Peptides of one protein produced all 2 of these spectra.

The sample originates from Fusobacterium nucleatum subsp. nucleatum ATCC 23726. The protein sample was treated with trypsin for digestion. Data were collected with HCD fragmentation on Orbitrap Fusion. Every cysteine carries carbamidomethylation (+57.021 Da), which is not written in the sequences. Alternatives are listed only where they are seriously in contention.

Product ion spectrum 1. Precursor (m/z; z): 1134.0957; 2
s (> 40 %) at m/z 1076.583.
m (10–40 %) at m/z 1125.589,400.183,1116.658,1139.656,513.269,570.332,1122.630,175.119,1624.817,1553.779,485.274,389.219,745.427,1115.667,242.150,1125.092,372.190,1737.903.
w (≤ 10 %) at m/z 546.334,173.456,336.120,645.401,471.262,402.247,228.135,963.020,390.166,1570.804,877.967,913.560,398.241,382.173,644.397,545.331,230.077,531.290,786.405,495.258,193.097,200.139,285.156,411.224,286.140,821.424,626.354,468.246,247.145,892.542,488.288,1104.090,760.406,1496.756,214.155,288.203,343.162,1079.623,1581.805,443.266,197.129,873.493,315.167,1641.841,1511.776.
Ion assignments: y1+ +R (175.12) | y2+ +I (288.20) | y3+ +N (402.25) | y4+ +E (531.29) | y7+ +LLR (913.56) | y9+ +PE (1139.66) | y14+ (1570.80) | y15+ +A (1641.84) | y15++ (821.42) | y16++ +I (877.97) | y18++ +GI (963.02) | y21++ +GGL (1076.58) | b3+ +DGG (230.08) | b4+ +L (343.16) | b5+ +G (400.18) | b6+ +I (513.27) | b7+ +I (626.35) | y9-NH3+ (1122.63) | y13-NH3+ (1496.76) | y14-NH3+ (1553.78) | y15-NH3+ (1624.82) | y16-NH3+ (1737.90) | b5-H2O+ (382.17) | b6-H2O+ (495.26) | a4+ (315.17) | a5+ (372.19) | a6+ (485.27) | p-H2O++ (1125.09) | p-NH3++ (1125.59) | int(NI-CO) (200.14) | int(NI) (228.14) | int(IAG) (242.15) | int(GGLG) (285.16)
Likeliest peptide: DGGLGIIAGGGMEPELLRENIR - confident

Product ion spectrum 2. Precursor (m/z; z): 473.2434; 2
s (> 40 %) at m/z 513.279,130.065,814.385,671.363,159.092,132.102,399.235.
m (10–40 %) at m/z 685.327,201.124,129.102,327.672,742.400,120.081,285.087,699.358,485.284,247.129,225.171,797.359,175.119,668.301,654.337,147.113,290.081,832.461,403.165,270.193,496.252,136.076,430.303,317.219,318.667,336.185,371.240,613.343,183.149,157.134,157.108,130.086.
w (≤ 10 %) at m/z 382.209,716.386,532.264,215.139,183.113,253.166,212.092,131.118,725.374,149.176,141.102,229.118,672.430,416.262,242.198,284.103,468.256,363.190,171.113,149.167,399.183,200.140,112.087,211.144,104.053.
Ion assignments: y1+ +I (132.10) | y2+ +D (247.13) | b2+ +RL (270.19) | b3+ +E (399.24) | b4+ +N (513.28) | b5+ +W (699.36) | b6+ +D (814.39) | y2-H2O+ (229.12) | b2-NH3+ (253.17) | b3-NH3+ (382.21) | b4-NH3+ (496.25) | b6-NH3+ (797.36) | b6-NH3++ (399.18) | a2+ (242.20) | a3+ (371.24) | a4+ (485.28) | a5+ (671.36) | imm R-NH3 (112.09) | imm W (159.09)
Likeliest peptide: RLENWDI - confident

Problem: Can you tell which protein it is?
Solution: Putative enoyl-[acyl-carrier-protein] reductase II (fabI, D5RC53).

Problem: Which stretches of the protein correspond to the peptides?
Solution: DGGLGIIAGGGMEPELLRENIR (36-57), RLENWDI (312-318).

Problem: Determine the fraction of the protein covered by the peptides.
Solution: 29 of 318 residues covered (9%).